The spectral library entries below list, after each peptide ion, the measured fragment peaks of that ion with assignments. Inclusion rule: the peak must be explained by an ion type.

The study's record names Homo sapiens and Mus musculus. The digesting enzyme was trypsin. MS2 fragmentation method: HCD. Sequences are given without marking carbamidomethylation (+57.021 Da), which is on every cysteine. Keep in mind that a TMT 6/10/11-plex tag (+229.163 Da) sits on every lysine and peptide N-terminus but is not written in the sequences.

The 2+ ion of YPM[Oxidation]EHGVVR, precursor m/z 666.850
110.071 7 imm(H)
175.119 22 y1
230.170 100 intact tag
365.239 44 a1
393.234 35 b1
430.281 5 y4
567.338 22 y5
634.853 75 p-CH4SO²⁺
696.385 7 y6
702.365 16 b4-CH4SO
876.472 43 y8-CH4SO
Reliability: 99%

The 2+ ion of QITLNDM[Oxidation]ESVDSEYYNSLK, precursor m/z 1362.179
230.169 100 intact tag
330.233 21 a1
358.228 52 b1
376.275 35 y1
443.316 12 a2
471.312 34 b2
489.358 12 y2
572.361 32 b3
576.391 19 y3
685.441 11 b4
690.432 13 y4
914.510 18 b6
Reliability: 99%

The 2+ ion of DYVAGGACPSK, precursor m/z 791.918
230.170 100 intact tag
345.197 84 b1
376.275 33 y1
480.265 30 a2
508.259 71 b2
560.360 61 y3
579.332 19 a3
607.328 48 b3
650.375 7 a4
678.363 28 b4
720.390 20 y4
735.385 17 b5
783.408 5 p-NH3²⁺
835.450 7 a7
848.449 9 y6
863.443 22 b7
905.471 26 y7
976.508 28 y8
995.482 21 a8
1023.468 18 b8
1238.640 9 y10
Reliability: 99%

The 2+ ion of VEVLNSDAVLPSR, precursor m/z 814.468
175.119 24 y1
230.170 100 intact tag
301.244 17 a1
329.239 20 b1
342.178 20 y3-NH3
359.205 17 y3
458.282 30 b2
557.350 22 b3
642.396 29 y6
670.434 11 b4
805.960 9 p-NH3²⁺
986.539 11 b7
1057.571 11 b8
1071.581 9 y10
Reliability: 99%